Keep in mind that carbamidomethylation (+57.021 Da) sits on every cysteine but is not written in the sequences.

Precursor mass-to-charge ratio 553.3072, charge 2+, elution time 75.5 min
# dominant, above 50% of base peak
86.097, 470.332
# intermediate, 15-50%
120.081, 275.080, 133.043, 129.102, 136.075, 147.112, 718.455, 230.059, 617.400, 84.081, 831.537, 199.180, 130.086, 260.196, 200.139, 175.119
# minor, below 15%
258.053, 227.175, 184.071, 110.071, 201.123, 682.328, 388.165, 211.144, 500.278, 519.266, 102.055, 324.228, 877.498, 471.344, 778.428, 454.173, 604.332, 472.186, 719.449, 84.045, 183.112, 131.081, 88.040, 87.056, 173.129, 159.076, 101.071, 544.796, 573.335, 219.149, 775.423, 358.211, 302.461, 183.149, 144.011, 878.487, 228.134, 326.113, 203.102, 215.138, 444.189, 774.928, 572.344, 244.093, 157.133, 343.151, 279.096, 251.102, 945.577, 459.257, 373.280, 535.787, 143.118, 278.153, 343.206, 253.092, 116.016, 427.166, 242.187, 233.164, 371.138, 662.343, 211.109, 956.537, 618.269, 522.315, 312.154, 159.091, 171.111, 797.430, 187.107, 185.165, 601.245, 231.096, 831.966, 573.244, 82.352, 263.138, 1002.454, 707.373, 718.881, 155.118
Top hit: CNLTFPLLK
Probability: 99%
PTMs: only the fixed ones | Formula: C51H84N12O13S | Calculated mass: 1104.6002 Da | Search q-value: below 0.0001 | Precursor neutral mass: 1104.600 Da | Stretches of unproven order: none
Ion assignments: 84.081 [imm(K-NH3)]; 86.097 [imm(L/I)]; 87.056 [imm(N)]; 120.081 [imm(F)]; 129.102 [y1-H2O]; 130.086 [y1-NH3]; 133.043 [a1]; 147.112 [y1]; 183.149 [int. PL-CO]; 199.180 [int. LL-CO]; 200.139 [int. NL-CO]; 211.144 [int. PL]; 215.138 [int. LT]; 227.175 [int. LL]; 228.134 [int. NL]; 242.187 [y2-H2O]; 258.053 [b2-NH3]; 260.196 [y2]; 275.080 [b2]; 324.228 [int. PLL]; 358.211 [int. FPL]; 371.138 [b3-NH3]; 373.280 [y3]; 388.165 [b3]; 459.257 [int. LTFP]; 470.332 [y4]; 472.186 [b4-NH3]; 544.796 [prec-NH3(2+)]; 617.400 [y5]; 618.269 [b5-H2O]; 718.455 [y6]; 831.537 [y7]; 945.577 [y8]

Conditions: This one is from Nasonia vitripennis. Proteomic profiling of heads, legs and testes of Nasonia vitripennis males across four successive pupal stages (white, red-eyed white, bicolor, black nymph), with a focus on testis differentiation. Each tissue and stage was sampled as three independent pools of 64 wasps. Digestion was done with trypsin. Spectra were acquired on Q Exactive HF.